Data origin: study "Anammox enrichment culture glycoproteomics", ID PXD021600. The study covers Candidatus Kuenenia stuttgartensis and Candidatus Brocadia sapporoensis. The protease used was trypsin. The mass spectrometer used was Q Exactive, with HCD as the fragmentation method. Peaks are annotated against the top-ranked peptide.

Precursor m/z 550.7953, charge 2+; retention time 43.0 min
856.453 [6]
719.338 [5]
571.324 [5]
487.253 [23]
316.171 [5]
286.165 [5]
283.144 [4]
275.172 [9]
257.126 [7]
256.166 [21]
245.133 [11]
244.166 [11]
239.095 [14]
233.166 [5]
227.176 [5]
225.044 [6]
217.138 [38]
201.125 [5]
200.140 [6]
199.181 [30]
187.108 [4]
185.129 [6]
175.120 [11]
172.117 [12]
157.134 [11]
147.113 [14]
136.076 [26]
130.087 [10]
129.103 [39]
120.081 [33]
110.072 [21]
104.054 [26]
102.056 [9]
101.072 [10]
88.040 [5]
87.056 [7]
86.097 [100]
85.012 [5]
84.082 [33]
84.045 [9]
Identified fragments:
m/z 147.11: y1
m/z 275.17: y3
m/z 487.25: y5
m/z 856.45: y9
m/z 245.13: b2
m/z 316.17: b3
m/z 129.10: y1-H2O
m/z 130.09: y1-NH3
m/z 187.11: y2-NH3
m/z 217.14: a2
m/z 157.13: int(LA-CO)
m/z 185.13: int(LA)
m/z 256.17: int(LAA)
m/z 257.13: int(AAN)
m/z 84.08: imm(K-NH3)
m/z 86.10: imm(L/I)
m/z 87.06: imm(N)
m/z 88.04: imm(D)
m/z 104.05: imm(M)
Peptide matches:
1) MLAANIPDAGK 99%
Elemental formula: C47H81N13O15S
Precursor mass error: +5.9 ppm
Backbone bonds with an ion: 5 of 10
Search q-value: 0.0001
Species: Kuenenia stuttgartiensis
Stretches of unproven order: M1-L2, A4-I6, P7-D8, A9-G10